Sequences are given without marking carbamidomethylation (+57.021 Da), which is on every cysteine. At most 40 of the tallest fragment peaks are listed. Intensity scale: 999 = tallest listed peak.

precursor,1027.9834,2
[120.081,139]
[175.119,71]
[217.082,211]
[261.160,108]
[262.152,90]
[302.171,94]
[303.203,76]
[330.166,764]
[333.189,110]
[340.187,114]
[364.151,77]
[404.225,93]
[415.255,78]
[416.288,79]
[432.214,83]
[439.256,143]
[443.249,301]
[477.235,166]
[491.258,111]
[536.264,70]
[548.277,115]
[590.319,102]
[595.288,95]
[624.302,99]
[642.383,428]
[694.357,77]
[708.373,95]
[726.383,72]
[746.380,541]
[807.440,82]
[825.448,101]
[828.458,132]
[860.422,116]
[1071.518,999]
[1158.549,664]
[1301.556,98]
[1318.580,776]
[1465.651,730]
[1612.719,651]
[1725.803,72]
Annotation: [(120.081, "imm. F"), (175.119, "y1"), (217.082, "b2"), (261.160, "internal-IF"), (262.152, "y2"), (302.171, "a3"), (330.166, "b3"), (333.189, "y3"), (404.225, "y4"), (415.255, "a4"), (443.249, "b4"), (491.258, "y5"), (536.264, "y11^2"), (548.277, "y6"), (590.319, "b5"), (746.380, "y8"), (860.422, "y9"), (1071.518, "y11"), (1158.549, "y12"), (1301.556, "y13-NH3"), (1318.580, "y13"), (1465.651, "y14"), (1612.719, "y15"), (1725.803, "y16")]
Call: TDIIFFCSPNNPTGSAASR, probability 0.99
Calculated mass: 2053.9527 Da; Backbone bonds with an ion: 15 of 18; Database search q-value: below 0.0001; Protein match: Aminotransferase class I/classII large domain-containing protein (LOC101252192, A0A3Q7HVG8); Species: Solanum lycopersicum

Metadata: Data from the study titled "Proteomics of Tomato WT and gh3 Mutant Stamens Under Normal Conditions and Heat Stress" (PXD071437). The sample is from Solanum lycopersicum. Sample conditions: strain: Micro-Tom; material: stamens from 10 mm floral buds. The digest was prepared with trypsin. For these measurements the instrument was Q Exactive.